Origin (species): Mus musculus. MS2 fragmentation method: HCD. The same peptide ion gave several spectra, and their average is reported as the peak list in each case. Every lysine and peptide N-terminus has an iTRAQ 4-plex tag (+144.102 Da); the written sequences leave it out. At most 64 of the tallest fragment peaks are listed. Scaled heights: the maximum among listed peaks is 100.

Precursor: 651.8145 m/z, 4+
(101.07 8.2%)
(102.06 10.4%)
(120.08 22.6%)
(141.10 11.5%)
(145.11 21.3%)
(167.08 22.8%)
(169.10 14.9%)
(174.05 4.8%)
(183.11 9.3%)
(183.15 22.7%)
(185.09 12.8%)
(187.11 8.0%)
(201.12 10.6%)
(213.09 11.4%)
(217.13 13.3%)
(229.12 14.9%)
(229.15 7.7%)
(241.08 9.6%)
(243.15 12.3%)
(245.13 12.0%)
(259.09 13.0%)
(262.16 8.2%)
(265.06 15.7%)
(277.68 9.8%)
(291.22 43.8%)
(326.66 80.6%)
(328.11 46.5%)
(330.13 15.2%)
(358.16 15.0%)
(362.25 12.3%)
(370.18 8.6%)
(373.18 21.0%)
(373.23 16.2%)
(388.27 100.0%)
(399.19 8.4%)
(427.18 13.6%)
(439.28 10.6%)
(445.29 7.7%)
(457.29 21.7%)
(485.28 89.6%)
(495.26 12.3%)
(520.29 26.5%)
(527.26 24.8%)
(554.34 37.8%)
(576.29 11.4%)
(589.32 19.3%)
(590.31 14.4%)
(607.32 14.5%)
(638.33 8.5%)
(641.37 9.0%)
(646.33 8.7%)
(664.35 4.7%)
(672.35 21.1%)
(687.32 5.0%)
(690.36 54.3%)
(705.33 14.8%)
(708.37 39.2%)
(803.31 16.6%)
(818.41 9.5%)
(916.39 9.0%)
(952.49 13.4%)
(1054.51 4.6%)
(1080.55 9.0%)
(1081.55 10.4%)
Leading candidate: IDFSTPFQVEEVDDVSPS[Phospho]PK
ID confidence: confident, 99%
Formula: C108[13C]6H175N24[15N]2O41P
Calculated monoisotopic mass: 2603.2288 Da
Bonds covered: 9 of 19
Taxon: Mus musculus
Residues whose order the peaks leave open: I1-F3, P6-F7, V9-V15, P17-S18
Assignments:
291.22  y1 +K
388.27  y2 +P
326.66  y4^2 +PS[Phospho]
370.18  y5^2 +S
520.29  b3 +IDF
607.32  b4 +S
708.37  b5 +T
952.49  b7 +PF
1080.55  b8 +Q
457.29  y3-H3PO4
229.15  y3-H3PO4^2
554.34  y4-H3PO4
277.68  y4-H3PO4^2
641.37  y5-H3PO4
589.32  b4-H2O
690.36  b5-H2O
167.08  internal-SP-H2O
169.10  internal-VS-H2O
185.09  internal-SP
187.11  internal-VS
201.12  internal-VE-CO
217.13  internal-PF-CO
229.12  internal-VE
241.08  internal-EE-H2O
245.13  internal-PF
259.09  internal-EE
265.06  internal-PS[Phospho]
330.13  internal-VDD
358.16  internal-VEE
399.19  internal-DVSP
101.07  imm(Q)
102.06  imm(E)
120.08  imm(F)
145.11  cleaved tag
590.31  b4-H2O M+1
1081.55  b8 M+1